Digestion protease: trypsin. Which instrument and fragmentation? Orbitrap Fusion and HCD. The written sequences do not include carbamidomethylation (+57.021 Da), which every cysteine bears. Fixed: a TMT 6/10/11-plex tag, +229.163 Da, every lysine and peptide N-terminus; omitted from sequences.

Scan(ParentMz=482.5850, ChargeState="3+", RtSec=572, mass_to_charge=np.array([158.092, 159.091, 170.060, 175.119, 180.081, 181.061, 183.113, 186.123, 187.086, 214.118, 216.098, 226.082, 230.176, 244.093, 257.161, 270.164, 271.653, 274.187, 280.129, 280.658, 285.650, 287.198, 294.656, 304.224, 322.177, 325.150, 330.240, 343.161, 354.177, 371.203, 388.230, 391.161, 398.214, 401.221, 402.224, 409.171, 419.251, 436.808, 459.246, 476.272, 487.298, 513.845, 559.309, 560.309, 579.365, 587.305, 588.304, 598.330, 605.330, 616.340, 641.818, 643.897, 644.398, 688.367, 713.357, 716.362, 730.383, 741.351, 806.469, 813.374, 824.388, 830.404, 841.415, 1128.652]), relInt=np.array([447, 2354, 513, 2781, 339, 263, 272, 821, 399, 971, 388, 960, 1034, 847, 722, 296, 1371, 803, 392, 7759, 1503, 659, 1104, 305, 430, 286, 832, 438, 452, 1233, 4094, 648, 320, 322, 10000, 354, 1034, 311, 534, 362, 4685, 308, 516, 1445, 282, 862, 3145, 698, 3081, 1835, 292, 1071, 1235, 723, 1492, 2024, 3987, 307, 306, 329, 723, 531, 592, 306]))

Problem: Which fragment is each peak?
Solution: {"487.298": "y4", "388.230": "y3", "730.383": "y6", "175.119": "y1", "159.091": "imm. W", "716.362": "b4", "616.340": "y5", "713.357": "y6-NH3", "371.203": "y3-NH3", "214.118": "int VN", "226.082": "int NE-H2O", "244.093": "int NE", "186.123": "int VN-CO", "274.187": "y2", "257.161": "y2-NH3", "598.330": "y5-H2O", "841.415": "y7-NH3", "830.404": "b5", "158.092": "y1-NH3", "343.161": "int NEV", "216.098": "int NE-CO", "813.374": "b5-NH3", "325.150": "int NEV-H2O"}

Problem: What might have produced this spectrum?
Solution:
#1 GDWQNEVNVR (prob. 99%)

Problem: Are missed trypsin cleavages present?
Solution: None.

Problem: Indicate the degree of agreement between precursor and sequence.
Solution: The expected m/z is 482.5827, making the error +4.8 ppm.